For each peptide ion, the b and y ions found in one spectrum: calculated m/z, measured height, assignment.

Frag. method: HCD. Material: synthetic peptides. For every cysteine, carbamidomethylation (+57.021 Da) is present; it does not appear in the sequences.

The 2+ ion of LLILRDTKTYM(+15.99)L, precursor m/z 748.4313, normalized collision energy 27
132.102, int 4 <y1+>
227.175, int 33 <b2+>
279.137, int 52 <y2+>
340.259, int 16 <b3+>
442.201, int 26 <y3+>
527.835, int 7 <b9++>
543.248, int 11 <y4+>
578.805, int 9 <y9++>
609.366, int 21 <b10++>
635.347, int 18 <y10++>
671.343, int 6 <y5+>
682.884, int 37 <b11++>
691.889, int 100 <y11++>
724.472, int 26 <b6+>
772.391, int 15 <y6+>
825.519, int 13 <b7+>
953.614, int 53 <b8+>
1043.519, int 5 <y8+>
1054.662, int 27 <b9+>
1156.603, int 10 <y9+>
1217.725, int 36 <b10+>
1269.687, int 13 <y10+>

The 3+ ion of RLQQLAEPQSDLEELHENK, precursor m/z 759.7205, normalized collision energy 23
261.156, int 7 <y2+>
355.719, int 7 <b6++>
390.198, int 7 <y3+>
506.259, int 7 <y8++>
526.310, int 7 <b4+>
527.257, int 13 <y4+>
607.288, int 7 <y10++>
639.394, int 13 <b5+>
710.431, int 27 <b6+>
719.844, int 93 <y12++>
769.384, int 13 <y6+>
839.473, int 100 <b7+>
898.427, int 13 <y7+>
944.482, int 7 <b16++>
1009.003, int 7 <b17++>
1126.537, int 7 <y9+>
1213.570, int 13 <y10+>
1438.681, int 13 <y12+>

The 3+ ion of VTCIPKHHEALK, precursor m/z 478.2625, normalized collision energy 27
147.113, int 5 <y1+>
201.123, int 19 <b2+>
260.197, int 2 <y2+>
299.171, int 6 <y5++>
331.234, int 3 <y3+>
361.154, int 3 <b3+>
367.701, int 4 <y6++>
431.748, int 1 <y7++>
460.277, int 3 <y4+>
480.275, int 45 <y8++>
536.817, int 16 <y9++>
587.295, int 2 <b10++>
597.336, int 6 <y5+>
616.832, int 91 <y10++>
643.837, int 3 <b11++>
667.356, int 100 <y11++>
734.394, int 7 <y6+>
862.489, int 1 <y7+>
959.542, int 23 <y8+>
1072.626, int 1 <y9+>

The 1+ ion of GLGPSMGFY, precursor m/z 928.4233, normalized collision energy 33
171.113, int 17 <b2+>
182.081, int 31 <y1+>
228.134, int 40 <b3+>
325.187, int 19 <b4+>
329.150, int 88 <y2+>
386.171, int 30 <y3+>
412.219, int 48 <b5+>
517.212, int 42 <y4+>
543.260, int 33 <b6+>
600.281, int 20 <b7+>
604.244, int 5 <y5+>
701.296, int 100 <y6+>
747.349, int 16 <b8+>
758.318, int 57 <y7+>
871.402, int 2 <y8+>